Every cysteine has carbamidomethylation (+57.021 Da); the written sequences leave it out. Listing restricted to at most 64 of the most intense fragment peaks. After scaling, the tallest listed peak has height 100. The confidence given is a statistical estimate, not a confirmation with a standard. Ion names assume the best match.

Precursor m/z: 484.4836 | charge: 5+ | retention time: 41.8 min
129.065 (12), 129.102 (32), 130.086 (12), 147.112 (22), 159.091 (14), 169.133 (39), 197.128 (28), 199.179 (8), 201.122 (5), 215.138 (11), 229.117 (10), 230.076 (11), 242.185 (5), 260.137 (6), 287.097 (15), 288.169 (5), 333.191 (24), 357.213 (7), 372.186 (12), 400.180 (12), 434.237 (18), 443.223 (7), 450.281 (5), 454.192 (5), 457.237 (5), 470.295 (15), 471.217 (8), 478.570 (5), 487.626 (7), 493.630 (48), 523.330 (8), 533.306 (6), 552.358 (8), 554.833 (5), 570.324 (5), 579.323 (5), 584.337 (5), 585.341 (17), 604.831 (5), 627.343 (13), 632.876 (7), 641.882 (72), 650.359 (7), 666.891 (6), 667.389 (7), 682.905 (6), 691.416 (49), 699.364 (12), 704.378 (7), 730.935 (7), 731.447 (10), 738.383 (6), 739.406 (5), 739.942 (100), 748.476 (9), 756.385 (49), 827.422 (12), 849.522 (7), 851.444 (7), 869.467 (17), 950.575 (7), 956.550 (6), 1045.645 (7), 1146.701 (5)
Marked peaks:
147.112	y1 +K
333.191	y2 +W
434.237	y3 +T
533.306	y4 +V
956.550	y8
585.341	y10++ +GR
641.882	y11++ +L
691.416	y12++ +V
739.942	y13++ +P
493.630	y13+++
129.065	b2 +AG
471.217	b5 +DNI
827.422	b8 +KVE
129.102	y1-H2O
130.086	y1-NH3
632.876	y11-H2O++
682.905	y12-NH3++
730.935	y13-H2O++
454.192	b5-NH3
443.223	a5
169.133	internal PV-CO
197.128	internal PV
201.122	internal TV
229.117	internal VE
230.076	internal DN
242.185	internal IK
287.097	internal GDN
357.213	internal KVE
400.180	internal GDNI
470.295	internal IKVE
523.330	internal PVLGR
159.091	imm(W)
Top hit: AGDNIKVEIPVLGRPKPTVTWK
ID confidence: very high
Modifications: none
Elemental formula: C111H184N30O30
Error: +0.9 ppm
Share of listed intensity explained: 70%
Bonds covered: 12 of 21
Species: Homo sapiens
Neutral mass: 2417.382 Da

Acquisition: Sampled organism(s): Homo sapiens. Recorded for this sample: clinical group: histologically normal; time: fetal; material: heart; extract: basic reversed-phase peptide fractionation; method: basic reversed-phase fractionation, LTQ Orbitrap Elite; fraction: 17. Protease used: trypsin. Dissociation method: HCD.